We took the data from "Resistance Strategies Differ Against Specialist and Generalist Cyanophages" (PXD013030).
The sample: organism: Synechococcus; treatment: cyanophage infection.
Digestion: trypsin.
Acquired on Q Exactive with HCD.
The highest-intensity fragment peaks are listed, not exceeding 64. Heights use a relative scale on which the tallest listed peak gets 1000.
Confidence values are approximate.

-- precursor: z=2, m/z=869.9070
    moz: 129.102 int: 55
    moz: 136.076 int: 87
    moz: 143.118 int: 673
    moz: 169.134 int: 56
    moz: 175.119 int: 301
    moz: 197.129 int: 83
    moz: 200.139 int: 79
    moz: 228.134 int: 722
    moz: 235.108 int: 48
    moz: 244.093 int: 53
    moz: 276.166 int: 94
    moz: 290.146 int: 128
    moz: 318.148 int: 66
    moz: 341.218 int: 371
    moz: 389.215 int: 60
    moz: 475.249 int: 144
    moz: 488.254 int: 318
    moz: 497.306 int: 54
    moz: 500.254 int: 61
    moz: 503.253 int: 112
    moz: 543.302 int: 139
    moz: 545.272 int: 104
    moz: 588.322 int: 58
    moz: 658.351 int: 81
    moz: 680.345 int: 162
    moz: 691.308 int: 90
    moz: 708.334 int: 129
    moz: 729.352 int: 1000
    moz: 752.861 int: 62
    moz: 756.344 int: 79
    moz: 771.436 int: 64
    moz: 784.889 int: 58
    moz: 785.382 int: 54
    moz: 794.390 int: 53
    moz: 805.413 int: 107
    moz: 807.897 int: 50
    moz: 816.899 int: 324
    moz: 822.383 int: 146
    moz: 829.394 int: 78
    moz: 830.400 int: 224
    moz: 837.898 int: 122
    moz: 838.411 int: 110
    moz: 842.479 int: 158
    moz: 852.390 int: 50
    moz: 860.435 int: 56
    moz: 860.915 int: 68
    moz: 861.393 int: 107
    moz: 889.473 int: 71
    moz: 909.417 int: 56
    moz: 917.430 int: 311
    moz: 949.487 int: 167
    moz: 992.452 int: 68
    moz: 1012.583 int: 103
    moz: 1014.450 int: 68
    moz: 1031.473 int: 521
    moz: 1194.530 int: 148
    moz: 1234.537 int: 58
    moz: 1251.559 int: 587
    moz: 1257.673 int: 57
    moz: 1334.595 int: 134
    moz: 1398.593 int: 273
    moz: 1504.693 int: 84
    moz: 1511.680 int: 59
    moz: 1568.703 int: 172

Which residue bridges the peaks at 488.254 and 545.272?
The gap is 57.018, which matches glycine (G), residue mass 57.021.

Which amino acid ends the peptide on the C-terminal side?
R = arginine.

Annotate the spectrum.
y1 +R (175.119); y2 +D (290.146); y3 +V (389.215); y4 +N (503.253); y6 +PE (729.352); y7 +T (830.400); y8 +S (917.430); y9 +N (1031.473); y10 +Y (1194.530); y11 +G (1251.559); y12 +M[Oxidation] (1398.593); y13 +L (1511.680); y13++ (756.344); y14 +G (1568.703); b2 +[Carbamidomethyl]-IG (228.134); b3 +L (341.218); b4 +M[Oxidation] (488.254); b5 +G (545.272); b6 +Y (708.334); b7 +N (822.383); b8 +S (909.417); y9-NH3 (1014.450); y11-NH3 (1234.537); y12-CH4SO (1334.595); y14-CH4SO (1504.693); b9-H2O (992.452); a1 (143.118); a2 (200.139); a6 (680.345); a7 (794.390); prec-NH3++ (861.393); internal EN (244.093); internal GLM[Oxidation] (318.148); imm(Y) (136.076)

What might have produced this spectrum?
* [Carbamidomethyl]-IGLM[Oxidation]GYNSTPENVDR (prob. 0.90)

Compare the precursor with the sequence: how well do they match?
The deviation from the calculated m/z of 869.9069 is +0.1 ppm.

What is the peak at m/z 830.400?
It is y7 at m/z 830.400: the last 7 residues (TPENVDR), charge 1+.

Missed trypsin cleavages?
None.

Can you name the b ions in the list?
b2, b3, b4, b5, b6, b7 and b8.